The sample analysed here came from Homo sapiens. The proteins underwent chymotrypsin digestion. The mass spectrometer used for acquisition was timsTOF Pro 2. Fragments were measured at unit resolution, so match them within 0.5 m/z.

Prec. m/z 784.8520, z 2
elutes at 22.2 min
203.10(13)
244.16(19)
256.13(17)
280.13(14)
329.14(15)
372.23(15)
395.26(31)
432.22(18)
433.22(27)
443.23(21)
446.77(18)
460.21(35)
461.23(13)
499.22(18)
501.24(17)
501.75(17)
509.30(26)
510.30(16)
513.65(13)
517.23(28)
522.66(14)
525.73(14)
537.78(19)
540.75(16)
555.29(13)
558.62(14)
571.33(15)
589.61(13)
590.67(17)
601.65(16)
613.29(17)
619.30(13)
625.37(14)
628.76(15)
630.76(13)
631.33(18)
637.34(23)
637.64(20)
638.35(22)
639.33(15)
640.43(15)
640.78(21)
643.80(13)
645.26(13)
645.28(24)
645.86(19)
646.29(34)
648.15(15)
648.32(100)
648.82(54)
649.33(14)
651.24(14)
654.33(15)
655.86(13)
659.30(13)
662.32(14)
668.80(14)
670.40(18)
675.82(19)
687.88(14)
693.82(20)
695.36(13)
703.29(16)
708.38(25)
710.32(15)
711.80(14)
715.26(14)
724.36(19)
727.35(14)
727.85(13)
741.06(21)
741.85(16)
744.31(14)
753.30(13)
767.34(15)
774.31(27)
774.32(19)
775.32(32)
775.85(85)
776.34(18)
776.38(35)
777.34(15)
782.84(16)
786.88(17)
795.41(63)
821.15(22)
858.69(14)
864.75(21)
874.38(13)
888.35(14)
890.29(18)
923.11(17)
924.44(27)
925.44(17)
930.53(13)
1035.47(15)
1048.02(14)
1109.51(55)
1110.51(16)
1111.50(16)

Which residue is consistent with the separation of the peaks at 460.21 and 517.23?
Taking the difference yields 57.02, in agreement with glycine (G), residue mass 57.02.

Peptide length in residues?
Its length is 14 residues.

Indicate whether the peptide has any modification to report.
No, nothing to report.

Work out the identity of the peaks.
395.26 → y3 +TKF
509.30 → y4 +N
637.34 → y5 +Q
708.38 → y6 +A
795.41 → y7 +S
924.44 → y8 +E
1109.51 → y10 +GQ
648.32 → y11++ +W
203.10 → b2 +DS
460.21 → b4 +AW
517.23 → b5 +G
645.28 → b6 +Q
774.31 → b7 +E
619.30 → y5-H2O
1035.47 → y9-NH3
256.13 → b3-H2O
499.22 → b5-H2O
432.22 → a4
775.85 → p-H2O++
461.23 → b4 isotope
925.44 → y8 isotope
1110.51 → y10 isotope

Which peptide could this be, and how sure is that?
DSAWGQESAQNTKF - very strong

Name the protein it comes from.
Microfibrillar-associated protein 1 (MFAP1, P55081), residues 403 to 416.

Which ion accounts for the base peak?
At m/z 648.32: y11++, corresponding to the last 11 residues (WGQESAQNTKF), charge 2+.

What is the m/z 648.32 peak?
m/z 648.32 is labelled y11++, which refers to the last 11 residues (WGQESAQNTKF), charge 2+.